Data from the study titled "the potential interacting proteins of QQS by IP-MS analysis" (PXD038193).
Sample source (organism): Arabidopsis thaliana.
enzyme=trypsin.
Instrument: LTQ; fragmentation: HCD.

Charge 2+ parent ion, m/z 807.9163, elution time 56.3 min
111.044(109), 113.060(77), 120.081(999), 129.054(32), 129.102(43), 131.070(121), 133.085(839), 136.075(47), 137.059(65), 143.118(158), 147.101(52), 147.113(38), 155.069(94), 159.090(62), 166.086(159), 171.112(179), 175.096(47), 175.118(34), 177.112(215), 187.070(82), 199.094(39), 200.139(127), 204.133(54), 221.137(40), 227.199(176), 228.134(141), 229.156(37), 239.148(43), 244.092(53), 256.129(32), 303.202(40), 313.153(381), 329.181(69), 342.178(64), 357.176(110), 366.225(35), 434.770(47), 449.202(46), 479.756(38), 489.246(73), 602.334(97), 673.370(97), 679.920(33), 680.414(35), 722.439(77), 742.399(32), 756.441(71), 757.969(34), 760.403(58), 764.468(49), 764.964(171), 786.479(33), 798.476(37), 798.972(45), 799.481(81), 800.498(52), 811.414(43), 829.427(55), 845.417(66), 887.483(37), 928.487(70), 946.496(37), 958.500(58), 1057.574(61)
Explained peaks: 166.086 is y1 +F; 313.153 is y2 +F; 171.112 is b2 +AV; 228.134 is b3 +G; 357.176 is b4 +E; 845.417 is b8; 958.500 is b9 +L; 143.118 is a2; 200.139 is a3; 329.181 is a4; 342.178 is internal PPF; 489.246 is internal PPFF; 602.334 is internal PPFFL; 673.370 is internal PPFFLA; 120.081 is imm(F)
Putative peptide: AVGEPPFFLASSVFF - 99%
Modifications: none
Monoisotopic mass: 1613.8130 Da
Error: +3.1 ppm
Matched intensity: 43%
Backbone bonds with an ion: 7 of 14
Termini: one end was not made by the enzyme
Stretches of unproven order: A1-V2, P5-F8, A10-V13